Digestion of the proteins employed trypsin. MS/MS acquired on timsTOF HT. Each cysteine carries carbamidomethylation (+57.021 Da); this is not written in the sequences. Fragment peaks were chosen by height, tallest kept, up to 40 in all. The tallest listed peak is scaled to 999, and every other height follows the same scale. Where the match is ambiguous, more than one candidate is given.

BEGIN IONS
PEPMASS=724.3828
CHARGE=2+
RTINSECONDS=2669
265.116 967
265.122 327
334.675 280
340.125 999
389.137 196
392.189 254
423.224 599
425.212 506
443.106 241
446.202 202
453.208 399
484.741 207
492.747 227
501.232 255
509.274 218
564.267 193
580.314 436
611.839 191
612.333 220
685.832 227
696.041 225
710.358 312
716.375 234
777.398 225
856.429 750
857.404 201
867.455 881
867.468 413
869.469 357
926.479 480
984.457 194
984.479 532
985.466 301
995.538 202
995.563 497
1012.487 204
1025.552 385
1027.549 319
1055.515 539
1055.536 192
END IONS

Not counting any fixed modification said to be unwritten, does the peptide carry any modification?
Yes. To report: cyclisation to pyroglutamate on the N-terminus.

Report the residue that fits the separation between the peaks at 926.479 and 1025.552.
The separation is 99.073, consistent with valine (V) at residue mass 99.068.

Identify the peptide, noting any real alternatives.
[-17.0265]-QNNIKPTFVFEK (99%)

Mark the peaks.
340.125 → b3
423.224 → y3
425.212 → a4
453.208 → b4
564.267 → b5-NH3
611.839 → y10^2+
867.455 → y7
926.479 → b8
995.563 → y8
1025.552 → b9

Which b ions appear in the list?
b3, b4, b8 and b9.